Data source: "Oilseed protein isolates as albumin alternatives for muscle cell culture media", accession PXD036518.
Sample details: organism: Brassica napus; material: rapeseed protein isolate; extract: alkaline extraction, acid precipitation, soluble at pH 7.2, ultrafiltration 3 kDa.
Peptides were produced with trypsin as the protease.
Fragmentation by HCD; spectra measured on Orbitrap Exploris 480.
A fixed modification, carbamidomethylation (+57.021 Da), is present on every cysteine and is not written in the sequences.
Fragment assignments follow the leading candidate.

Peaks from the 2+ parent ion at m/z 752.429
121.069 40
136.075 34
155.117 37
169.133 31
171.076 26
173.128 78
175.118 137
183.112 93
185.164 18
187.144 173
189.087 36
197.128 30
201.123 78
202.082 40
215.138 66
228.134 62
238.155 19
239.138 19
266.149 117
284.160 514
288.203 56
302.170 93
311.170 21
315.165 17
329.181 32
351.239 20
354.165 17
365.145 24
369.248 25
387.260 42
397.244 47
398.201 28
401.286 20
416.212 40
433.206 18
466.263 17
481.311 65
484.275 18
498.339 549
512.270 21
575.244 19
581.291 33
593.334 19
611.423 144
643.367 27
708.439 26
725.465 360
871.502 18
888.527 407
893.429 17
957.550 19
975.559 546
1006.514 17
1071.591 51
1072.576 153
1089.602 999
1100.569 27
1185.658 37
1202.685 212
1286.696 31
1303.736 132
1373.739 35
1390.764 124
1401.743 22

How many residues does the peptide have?
It contains 13 residues.

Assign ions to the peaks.
  136.08 Y immonium
  171.08 int. ST-H2O
  173.13 a2
  175.12 y1
  183.11 b2-H2O
  187.14 int. TL-CO
  189.09 int. ST
  197.13 int. TL-H2O
  201.12 b2
  202.08 int. NS
  215.14 int. TL
  228.13 int. LN
  284.16 b3-H2O
  288.20 y2
  302.17 b3
  311.17 int. TLN-H2O
  315.17 int. LNS
  329.18 int. TLN
  365.15 int. NSY
  397.24 b4-H2O
  401.29 y3
  416.21 int. STLN
  481.31 y4-NH3
  498.34 y4
  512.27 b5-NH3
  593.33 y10-NH3 2+
  611.42 y5
  643.37 y11-H2O 2+
  708.44 y6-NH3
  725.47 y6
  871.50 y7-NH3
  888.53 y7
  893.43 b8
  957.55 y8-H2O
  975.56 y8
  1006.51 b9
  1071.59 y9-H2O
  1072.58 y9-NH3
  1089.60 y9
  1185.66 y10-NH3
  1202.69 y10
  1286.70 y11-NH3
  1303.74 y11
  1373.74 y12-NH3
  1390.76 y12

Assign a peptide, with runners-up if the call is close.
#1 ISTLNSYNLPILR - 99%

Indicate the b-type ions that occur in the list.
b2, b3, b8 and b9.

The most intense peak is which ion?
mz=1089.602; ion=y9; description=the last 9 residues (NSYNLPILR), charge 1+

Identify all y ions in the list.
y1, y2, y3, y4, y5, y6, y7, y8, y9, y10, y11 and y12.